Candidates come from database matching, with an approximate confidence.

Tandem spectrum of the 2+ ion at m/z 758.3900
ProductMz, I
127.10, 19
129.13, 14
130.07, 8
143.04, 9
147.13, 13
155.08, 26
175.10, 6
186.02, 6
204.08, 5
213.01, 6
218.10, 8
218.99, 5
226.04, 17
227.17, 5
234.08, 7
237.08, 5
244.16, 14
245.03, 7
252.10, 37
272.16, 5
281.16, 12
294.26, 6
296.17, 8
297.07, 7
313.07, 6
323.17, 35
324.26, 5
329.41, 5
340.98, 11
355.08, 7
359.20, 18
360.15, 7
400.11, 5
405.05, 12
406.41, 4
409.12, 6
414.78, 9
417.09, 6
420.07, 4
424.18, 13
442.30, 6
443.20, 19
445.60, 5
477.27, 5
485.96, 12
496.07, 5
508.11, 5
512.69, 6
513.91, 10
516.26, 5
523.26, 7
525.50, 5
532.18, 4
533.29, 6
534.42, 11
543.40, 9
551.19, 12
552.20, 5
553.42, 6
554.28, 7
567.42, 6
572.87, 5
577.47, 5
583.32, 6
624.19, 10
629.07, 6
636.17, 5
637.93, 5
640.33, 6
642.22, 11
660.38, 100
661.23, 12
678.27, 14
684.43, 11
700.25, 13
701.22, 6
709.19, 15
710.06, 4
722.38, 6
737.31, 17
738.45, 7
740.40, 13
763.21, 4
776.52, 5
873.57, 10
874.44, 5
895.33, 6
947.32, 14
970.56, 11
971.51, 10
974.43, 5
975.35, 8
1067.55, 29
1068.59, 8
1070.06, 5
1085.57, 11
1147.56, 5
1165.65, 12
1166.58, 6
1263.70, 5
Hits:
1) GPPVPPPPKHTPS(ph)K 0.65
2) GPPVPPPPKHT(ph)PSK 0.30
Localization is not certain.
Species: Mus musculus
Observed mass: 1514.765 Da
Ion assignments for the first candidate:
- y(1), 147.13
- y(10), 1165.65
- b(2), 155.08
- b(3), 252.10
- b(7), 642.22
- y(1)-18, 129.13
- y(2)-18, 296.17
- y(3)-98, 313.07
- y(5)-98, 551.19
- y(7)-98, 776.52
- y(8)-98, 873.57
- y(9)-98, 970.56
- y(10)-98, 1067.55
- y(10)-18, 1147.56
- y(10)-98^2, 534.42
- y(12)-98, 1263.70
- b(3)-18, 234.08
- a(2), 127.10
- a(4), 323.17
- y(5)-98 isotope, 552.20

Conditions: Source organism: Mus musculus. Data acquired on Orbitrap Fusion Lumos. Low-resolution MS/MS; allow 0.5 m/z on fragment masses.